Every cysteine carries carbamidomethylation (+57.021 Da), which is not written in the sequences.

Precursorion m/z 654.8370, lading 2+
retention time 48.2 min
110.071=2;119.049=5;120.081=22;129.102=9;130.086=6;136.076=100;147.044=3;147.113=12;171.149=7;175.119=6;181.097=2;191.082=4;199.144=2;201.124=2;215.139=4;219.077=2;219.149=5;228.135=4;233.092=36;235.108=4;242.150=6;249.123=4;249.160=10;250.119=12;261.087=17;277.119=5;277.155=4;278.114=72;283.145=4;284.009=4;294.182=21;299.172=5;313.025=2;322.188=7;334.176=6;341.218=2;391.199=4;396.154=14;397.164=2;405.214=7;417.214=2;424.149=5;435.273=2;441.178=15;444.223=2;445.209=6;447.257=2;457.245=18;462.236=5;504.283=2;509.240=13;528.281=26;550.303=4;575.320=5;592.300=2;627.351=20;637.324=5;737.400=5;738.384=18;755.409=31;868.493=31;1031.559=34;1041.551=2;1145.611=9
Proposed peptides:
1. YNYLQVAYFK (confident)
Mods: none | Monoisotopic mass: 1307.6550 Da | Precursor error: +3.4 ppm | Source protein: Prolyl 3-hydroxylase 1 (P3H1, Q32P28) | Position in protein: 146-155 | Taxon: Homo sapiens
Annotated peaks: y1 (147.113), y2 (294.182), y3 (457.245), y4 (528.281), y5 (627.351), y6 (755.409), y7 (868.493), y8 (1031.559), y9 (1145.611), b2 (278.114), b3 (441.178), y1-H2O (129.102), y1-NH3 (130.086), y2-NH3 (277.155), y6-NH3 (738.384), b2-NH3 (261.087), b3-NH3 (424.149), a2 (250.119), int. QV (228.135), int. AY (235.108), int. LQ (242.150), int. QVA (299.172), int. VAY (334.176), int. LQV (341.218), int. NYL (391.199), int. YLQ (405.214), int. QVAY (462.236), int. YLQV (504.283), F immonium (120.081), Y immonium (136.076)

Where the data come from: The biological source of the sample is Homo sapiens. Fragmentation method: HCD.